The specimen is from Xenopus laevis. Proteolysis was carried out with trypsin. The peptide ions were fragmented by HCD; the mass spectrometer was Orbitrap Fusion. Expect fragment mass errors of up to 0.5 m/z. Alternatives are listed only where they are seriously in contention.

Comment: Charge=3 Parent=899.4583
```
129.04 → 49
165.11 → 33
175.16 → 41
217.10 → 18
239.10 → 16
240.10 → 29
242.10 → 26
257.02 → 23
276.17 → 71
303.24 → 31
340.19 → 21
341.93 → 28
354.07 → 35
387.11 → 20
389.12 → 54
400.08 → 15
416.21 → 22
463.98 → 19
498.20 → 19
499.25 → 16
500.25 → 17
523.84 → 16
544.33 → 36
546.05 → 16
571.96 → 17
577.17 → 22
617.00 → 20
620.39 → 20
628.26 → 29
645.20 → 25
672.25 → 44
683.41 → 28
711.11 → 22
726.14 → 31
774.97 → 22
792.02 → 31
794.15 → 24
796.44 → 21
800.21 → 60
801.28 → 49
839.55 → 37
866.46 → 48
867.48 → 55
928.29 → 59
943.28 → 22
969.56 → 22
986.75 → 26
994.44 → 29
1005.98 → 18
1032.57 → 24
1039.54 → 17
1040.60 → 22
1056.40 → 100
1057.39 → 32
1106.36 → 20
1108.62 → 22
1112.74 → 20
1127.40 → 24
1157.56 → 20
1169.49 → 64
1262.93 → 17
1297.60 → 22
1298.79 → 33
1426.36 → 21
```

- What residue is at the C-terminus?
  Arginine (R).

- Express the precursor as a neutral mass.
  2695.353 Da, calculated as (m/z − 1.00728) × 3.

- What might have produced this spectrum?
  {"FQLQQQQNQQQQLQQQQQLQR": "almost certain, 99%"}

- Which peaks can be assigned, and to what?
  y1 at 175.16; y2 at 303.24; y3 at 416.21; y4 at 544.33; y5 at 672.25; y6 at 800.21; y7 at 928.29; y8 at 1056.40; y9 at 1169.49; y10 at 1297.60; b2 at 276.17; b3 at 389.12; b5 at 645.20; b5-NH3 at 628.26; y8 iso1 at 1057.39

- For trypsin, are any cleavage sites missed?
  None.

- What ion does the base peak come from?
  The peak at m/z 1056.40 comes from y8, that is, the last 8 residues (QQQQQLQR), charge 1+.